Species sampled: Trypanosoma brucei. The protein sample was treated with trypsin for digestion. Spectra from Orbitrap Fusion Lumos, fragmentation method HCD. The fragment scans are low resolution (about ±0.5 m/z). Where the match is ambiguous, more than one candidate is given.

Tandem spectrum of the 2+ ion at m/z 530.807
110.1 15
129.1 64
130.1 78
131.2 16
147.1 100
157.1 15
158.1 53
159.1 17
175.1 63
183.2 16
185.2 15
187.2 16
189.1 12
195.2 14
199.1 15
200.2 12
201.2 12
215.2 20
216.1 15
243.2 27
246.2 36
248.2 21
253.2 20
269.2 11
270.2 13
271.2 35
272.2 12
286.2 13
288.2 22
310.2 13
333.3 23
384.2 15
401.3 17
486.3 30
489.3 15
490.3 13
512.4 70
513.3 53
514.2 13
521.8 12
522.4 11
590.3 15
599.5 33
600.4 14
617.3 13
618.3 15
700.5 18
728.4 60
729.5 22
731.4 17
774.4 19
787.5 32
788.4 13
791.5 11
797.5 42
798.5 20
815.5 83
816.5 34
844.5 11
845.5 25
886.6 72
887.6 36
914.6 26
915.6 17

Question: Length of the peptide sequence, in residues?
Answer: A total of 9 residues.

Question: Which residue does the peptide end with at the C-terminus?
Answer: K, lysine.

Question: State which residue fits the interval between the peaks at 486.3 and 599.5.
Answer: Between the peaks lies a gap of 113.2, matching leucine or isoleucine (L/I), for which the residue mass is 113.1.

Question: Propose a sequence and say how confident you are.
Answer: LRSEIESVK
ID confidence: firm, 99%
Could also be: none

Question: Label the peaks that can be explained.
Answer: 129.1: y1-H2O | 130.1: y1-NH3 | 147.1: y1 | 246.2: y2 | 253.2: b2-NH3 | 270.2: b2 | 288.2: y5(2+) | 333.3: y3 | 486.3: b4 | 521.8: precursor-H2O(2+) | 599.5: b5 | 600.4: b5 isotope | 728.4: b6 | 729.5: b6 isotope | 774.4: y7-NH3 | 791.5: y7 | 797.5: b7-H2O | 798.5: b7-H2O isotope | 815.5: b7 | 816.5: b7 isotope | 914.6: b8 | 915.6: b8 isotope

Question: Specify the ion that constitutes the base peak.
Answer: Peak m/z 147.1 -> y1: the last residue (K), charge 1+.